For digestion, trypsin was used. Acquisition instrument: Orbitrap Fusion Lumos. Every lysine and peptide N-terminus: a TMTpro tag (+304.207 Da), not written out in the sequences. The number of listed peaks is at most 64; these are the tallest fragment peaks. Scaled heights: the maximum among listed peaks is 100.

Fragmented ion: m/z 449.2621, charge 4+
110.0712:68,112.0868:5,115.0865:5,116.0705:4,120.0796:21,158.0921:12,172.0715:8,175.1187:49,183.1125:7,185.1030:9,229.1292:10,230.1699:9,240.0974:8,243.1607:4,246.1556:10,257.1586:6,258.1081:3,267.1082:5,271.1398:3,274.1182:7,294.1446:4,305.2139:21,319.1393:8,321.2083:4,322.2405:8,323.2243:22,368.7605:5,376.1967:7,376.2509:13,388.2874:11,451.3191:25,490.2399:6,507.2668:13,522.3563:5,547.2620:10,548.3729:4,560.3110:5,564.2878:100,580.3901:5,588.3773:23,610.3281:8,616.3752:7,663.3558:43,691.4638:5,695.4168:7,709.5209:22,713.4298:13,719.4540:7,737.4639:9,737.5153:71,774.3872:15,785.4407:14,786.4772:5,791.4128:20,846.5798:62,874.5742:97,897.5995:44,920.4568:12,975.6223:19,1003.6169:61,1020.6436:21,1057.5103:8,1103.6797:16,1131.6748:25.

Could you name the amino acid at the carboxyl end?
Arginine [R].

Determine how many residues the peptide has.
Residues: 10.

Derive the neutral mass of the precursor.
1793.019 Da [(m/z − 1.00728) × 4].

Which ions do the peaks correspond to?
y1 +R = 175.1187, y2 +A = 246.1556, y4 +NF = 507.2668, y5 +G = 564.2878, y6 +V = 663.3558, y7 +Q = 791.4128, y8 +E = 920.4568, y9 +H = 1057.5103, b1 +K = 737.5153, b2 +H = 874.5742, b3 +E = 1003.6169, b4 +Q = 1131.6748, y1-NH3 = 158.0921, y2-NH3 = 229.1292, y3-NH3 = 376.1967, y4-NH3 = 490.2399, y5-NH3 = 547.2620, y7-NH3 = 774.3872, a1 = 709.5209, a2 = 846.5798, a3 = 975.6223, a4 = 1103.6797, int. GN = 172.0715, int. EQ-H2O = 240.0974, int. EQ = 258.1081, int. HE = 267.1082, int. VGN = 271.1398, int. GNF = 319.1393, imm H = 110.0712, imm R-NH3 = 112.0868, imm F = 120.0796, tag ion = 305.2139

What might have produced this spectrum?
KHEQVGNFAR
Match probability: 0.99

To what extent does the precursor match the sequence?
Theoretical m/z 449.2621; mass error 0.0 ppm.

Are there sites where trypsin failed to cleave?
Total missed: 1 (after K1).

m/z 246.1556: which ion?
For m/z 246.1556, the assignment is y2: the last 2 residues (AR), charge 1+.

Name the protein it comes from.
Elongin-A (Eloa, Q8CB77), residues 57 to 66.